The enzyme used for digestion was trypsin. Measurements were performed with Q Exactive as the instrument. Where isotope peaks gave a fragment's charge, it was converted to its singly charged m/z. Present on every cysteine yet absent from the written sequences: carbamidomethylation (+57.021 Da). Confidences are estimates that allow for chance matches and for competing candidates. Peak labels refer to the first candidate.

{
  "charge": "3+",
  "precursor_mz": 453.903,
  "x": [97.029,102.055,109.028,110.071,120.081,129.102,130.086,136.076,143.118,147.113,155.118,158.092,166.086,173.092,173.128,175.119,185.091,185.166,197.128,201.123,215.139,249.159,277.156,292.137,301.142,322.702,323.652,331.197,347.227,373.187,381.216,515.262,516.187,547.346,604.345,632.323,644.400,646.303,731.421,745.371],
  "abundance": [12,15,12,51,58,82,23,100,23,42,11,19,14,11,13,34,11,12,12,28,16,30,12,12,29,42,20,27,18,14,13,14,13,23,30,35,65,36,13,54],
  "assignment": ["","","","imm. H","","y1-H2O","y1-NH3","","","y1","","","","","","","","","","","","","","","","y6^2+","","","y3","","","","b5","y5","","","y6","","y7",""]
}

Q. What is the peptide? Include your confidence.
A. GSM(+15.99)HSLSPSLTVK (high)

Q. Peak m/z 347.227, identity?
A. That peak, m/z 347.227, is y3: the last 3 residues (TVK), charge 1+.

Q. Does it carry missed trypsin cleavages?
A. It has none.

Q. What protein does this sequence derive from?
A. D-alanine-D-alanine ligase family (At3g08840, A0A1I9LPE3), residues 813 to 825 (not unique: other genes encoding it, 4).